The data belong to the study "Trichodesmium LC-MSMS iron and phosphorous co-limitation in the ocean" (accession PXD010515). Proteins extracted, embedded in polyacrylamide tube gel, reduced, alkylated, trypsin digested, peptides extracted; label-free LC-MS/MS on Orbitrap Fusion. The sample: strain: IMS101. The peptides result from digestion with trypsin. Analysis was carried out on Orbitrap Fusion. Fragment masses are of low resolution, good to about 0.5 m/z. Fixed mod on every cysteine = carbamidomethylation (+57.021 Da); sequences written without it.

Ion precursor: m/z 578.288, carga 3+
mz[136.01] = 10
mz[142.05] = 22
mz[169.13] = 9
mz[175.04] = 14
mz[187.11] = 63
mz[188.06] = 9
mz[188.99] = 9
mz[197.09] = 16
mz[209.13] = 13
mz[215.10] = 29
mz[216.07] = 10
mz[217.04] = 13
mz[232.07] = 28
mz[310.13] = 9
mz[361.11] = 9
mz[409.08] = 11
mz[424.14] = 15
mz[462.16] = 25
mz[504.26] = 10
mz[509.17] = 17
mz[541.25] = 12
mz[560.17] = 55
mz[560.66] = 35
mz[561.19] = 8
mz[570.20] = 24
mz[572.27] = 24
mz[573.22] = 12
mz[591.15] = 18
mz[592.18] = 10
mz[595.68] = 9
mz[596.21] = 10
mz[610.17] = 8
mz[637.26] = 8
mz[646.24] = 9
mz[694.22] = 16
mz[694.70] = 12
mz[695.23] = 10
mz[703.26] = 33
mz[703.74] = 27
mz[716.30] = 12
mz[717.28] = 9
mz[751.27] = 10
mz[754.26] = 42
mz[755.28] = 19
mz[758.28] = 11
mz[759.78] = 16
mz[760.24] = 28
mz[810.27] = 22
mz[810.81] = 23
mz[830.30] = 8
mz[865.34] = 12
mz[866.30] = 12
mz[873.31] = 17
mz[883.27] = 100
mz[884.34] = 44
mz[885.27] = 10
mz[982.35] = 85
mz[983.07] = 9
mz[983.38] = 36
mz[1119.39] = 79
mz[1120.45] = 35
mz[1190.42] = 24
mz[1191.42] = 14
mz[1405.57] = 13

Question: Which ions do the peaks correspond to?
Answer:
y1 175.04
y2 232.07
y3 361.11
y4 462.16
y5 591.15
y6 754.26
y7 883.27
y8 982.35
y9 1119.39
y9++ 560.17
y10 1190.42
y10++ 595.68
y11++ 646.24
y12 1405.57
y12++ 703.26
y13++ 760.24
y14++ 810.81
b2 215.10
y7-NH3 866.30
y11-H2O++ 637.26
y12-H2O++ 694.22
b2-H2O 197.09
b3-H2O 310.13
b4-H2O 424.14
a2 187.11
b7 or b13++ 751.27
imm. Y 136.01
y6 isotope 755.28
y7 isotope 884.34
y9 isotope 1120.45
y10 isotope 1191.42

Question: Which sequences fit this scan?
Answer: ITINTAHVEYETEGR
Match probability: 0.99

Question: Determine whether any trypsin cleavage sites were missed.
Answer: Missed cleavages: none.

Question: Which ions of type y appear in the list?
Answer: y1, y2, y3, y4, y5, y6, y7, y8, y9, y10, y11, y12, y13 and y14.

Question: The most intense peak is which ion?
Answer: That's y7 at m/z 883.27, in other words the last 7 residues (EYETEGR), charge 1+.

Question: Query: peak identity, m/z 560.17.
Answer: The peak at m/z 560.17 is y9++: the last 9 residues (HVEYETEGR), charge 2+.